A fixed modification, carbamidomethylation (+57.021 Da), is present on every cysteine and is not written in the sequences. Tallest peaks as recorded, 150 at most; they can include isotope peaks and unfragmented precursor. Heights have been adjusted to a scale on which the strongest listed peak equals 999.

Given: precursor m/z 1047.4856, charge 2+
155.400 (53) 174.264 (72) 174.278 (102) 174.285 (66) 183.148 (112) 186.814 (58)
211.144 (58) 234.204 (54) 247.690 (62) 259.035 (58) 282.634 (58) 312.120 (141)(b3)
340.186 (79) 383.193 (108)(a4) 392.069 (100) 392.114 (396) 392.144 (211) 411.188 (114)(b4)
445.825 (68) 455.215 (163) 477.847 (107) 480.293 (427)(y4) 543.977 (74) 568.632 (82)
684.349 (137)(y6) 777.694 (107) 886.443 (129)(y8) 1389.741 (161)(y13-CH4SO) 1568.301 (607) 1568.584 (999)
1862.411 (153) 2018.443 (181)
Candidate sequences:
* (pyro)-QAEVDDPLEDLTTGM(ox)PVHK (confidence 0.90)
Calculated mass: 2092.9623 Da
Intensity explained: 23%
Bonds covered: 5 of 18
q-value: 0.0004
Neutral mass: 2092.957 Da

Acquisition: The sample originates from Schistosoma mansoni. Experimental condition: material: esophageal fragment of adult worm; time: adult, 45 days after mouse infection. Cleaved with trypsin. The instrument in this experiment was Q Exactive HF.